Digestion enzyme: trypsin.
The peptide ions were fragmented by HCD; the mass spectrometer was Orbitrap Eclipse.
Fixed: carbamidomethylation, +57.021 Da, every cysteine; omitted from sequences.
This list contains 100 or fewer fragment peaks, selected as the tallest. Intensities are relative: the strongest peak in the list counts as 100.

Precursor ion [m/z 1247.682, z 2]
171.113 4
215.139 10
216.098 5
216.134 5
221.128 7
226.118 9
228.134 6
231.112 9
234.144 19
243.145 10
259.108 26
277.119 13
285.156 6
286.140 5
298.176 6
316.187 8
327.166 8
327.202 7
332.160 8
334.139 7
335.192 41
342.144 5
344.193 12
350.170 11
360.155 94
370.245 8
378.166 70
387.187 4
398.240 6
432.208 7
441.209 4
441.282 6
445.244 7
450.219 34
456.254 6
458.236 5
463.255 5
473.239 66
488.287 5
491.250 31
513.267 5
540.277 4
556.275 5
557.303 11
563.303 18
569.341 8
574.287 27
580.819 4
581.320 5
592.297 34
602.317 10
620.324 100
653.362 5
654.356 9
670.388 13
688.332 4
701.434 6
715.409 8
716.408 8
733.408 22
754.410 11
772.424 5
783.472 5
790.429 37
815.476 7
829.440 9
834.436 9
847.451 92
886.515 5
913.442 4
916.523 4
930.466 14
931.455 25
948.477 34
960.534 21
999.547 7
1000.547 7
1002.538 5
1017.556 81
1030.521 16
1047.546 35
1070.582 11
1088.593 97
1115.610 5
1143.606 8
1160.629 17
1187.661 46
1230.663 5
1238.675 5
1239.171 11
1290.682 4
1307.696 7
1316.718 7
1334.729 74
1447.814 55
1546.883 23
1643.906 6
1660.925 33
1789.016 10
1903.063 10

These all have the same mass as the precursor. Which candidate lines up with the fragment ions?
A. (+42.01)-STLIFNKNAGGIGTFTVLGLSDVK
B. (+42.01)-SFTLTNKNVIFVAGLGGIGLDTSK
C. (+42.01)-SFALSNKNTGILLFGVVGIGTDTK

Answer: B, (+42.01)-SFTLTNKNVIFVAGLGGIGLDTSK.

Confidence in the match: 99%
Peak identities: 171.113 [int VA] | 215.139 [int TL] | 216.098 [int TN] | 216.134 [y2-H2O] | 228.134 [int VAG] | 234.144 [y2] | 243.145 [int NK] | 259.108 [b2-H2O] | 277.119 [b2] | 285.156 [int GLGG] | 286.140 [int GLD] | 298.176 [int TLT-H2O] | 316.187 [int TLT] | 327.202 [int NVI] | 335.192 [y3] | 344.193 [int TNK] | 350.170 [a3] | 360.155 [b3-H2O] | 378.166 [b3] | 387.187 [int GLDT] | 432.208 [y4-H2O] | 450.219 [y4] | 456.254 [int NKNV] | 458.236 [int TNKN] | 463.255 [a4] | 473.239 [b4-H2O] | 491.250 [b4] | 563.303 [y5] | 574.287 [b5-H2O] | 592.297 [b5] | 602.317 [y6-H2O] | 620.324 [y6] | 688.332 [b6-H2O] | 733.408 [y7] | 772.424 [y8-H2O] | 790.429 [y8] | 829.440 [y9-H2O] | 834.436 [b7] | 847.451 [y9] | 930.466 [b8-H2O] | 931.455 [b8-NH3] | 948.477 [b8] | 960.534 [y10] | 999.547 [y11-H2O] | 1000.547 [y11-H2O 13C] | 1017.556 [y11] | 1030.521 [b9-NH3] | 1047.546 [b9] | 1070.582 [y12-H2O] | 1088.593 [y12] | 1143.606 [b10-NH3] | 1160.629 [b10] | 1187.661 [y13] | 1238.675 [prec-H2O^2+] | 1239.171 [prec-NH3^2+] | 1290.682 [b11-NH3] | 1307.696 [b11] | 1316.718 [y14-H2O] | 1334.729 [y14] | 1447.814 [y15] | 1546.883 [y16] | 1643.906 [y17-NH3] | 1660.925 [y17] | 1789.016 [y18] | 1903.063 [y19]